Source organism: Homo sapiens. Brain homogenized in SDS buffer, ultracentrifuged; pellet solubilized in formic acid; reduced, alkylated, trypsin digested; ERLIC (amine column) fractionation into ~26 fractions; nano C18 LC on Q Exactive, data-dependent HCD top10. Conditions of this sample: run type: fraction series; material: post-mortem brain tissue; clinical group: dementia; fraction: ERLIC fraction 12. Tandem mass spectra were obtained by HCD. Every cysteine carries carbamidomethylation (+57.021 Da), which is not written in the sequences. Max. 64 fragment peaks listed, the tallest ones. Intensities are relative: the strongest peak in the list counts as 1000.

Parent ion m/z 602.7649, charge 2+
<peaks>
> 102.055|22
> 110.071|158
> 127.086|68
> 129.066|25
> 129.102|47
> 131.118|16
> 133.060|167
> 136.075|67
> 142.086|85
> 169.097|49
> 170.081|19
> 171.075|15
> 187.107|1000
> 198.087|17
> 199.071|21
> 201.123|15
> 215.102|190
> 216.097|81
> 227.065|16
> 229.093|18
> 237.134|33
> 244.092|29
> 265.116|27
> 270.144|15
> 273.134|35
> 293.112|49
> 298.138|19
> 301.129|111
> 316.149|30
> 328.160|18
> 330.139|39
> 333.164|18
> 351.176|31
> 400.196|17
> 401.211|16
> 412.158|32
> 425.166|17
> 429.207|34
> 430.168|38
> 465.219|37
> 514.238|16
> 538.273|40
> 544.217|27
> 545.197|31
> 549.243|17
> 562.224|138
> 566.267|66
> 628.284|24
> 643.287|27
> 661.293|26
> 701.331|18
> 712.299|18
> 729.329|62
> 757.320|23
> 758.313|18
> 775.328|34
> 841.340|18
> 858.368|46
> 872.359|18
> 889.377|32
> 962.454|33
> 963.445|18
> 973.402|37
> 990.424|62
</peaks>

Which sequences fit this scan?
DVTNNVHYEN
Certainty: 0.99

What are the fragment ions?
133.060 [y1], 425.166 [y3], 562.224 [y4], 661.293 [y5], 775.328 [y6], 889.377 [y7], 990.424 [y8], 215.102 [b2], 316.149 [b3], 244.092 [y2-H2O], 544.217 [y4-H2O], 545.197 [y4-NH3], 643.287 [y5-H2O], 757.320 [y6-H2O], 758.313 [y6-NH3], 872.359 [y7-NH3], 973.402 [y8-NH3], 298.138 [b3-H2O], 187.107 [a2], 198.087 [int. TN-H2O], 201.123 [int. VT], 216.097 [int. TN], 229.093 [int. NN], 237.134 [int. VH], 265.116 [int. YE-CO], 273.134 [int. HY-CO], 293.112 [int. YE], 301.129 [int. HY], 328.160 [int. NNV], 330.139 [int. TNN], 351.176 [int. NVH], 400.196 [int. VHY], 412.158 [int. HYE-H2O], 429.207 [int. VTNN], 430.168 [int. HYE], 465.219 [int. NNVH], 514.238 [int. NVHY], 102.055 [imm E], 110.071 [imm H], 136.075 [imm Y]

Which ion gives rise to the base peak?
m/z 187.107 is a2: the first 2 residues (DV), charge 1+, minus CO.

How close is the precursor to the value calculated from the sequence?
The expected m/z is 602.7651, making the error -0.3 ppm.

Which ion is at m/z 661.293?
The ion at m/z 661.293 is y5, corresponding to the last 5 residues (VHYEN), charge 1+.

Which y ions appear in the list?
y1, y3, y4, y5, y6, y7 and y8.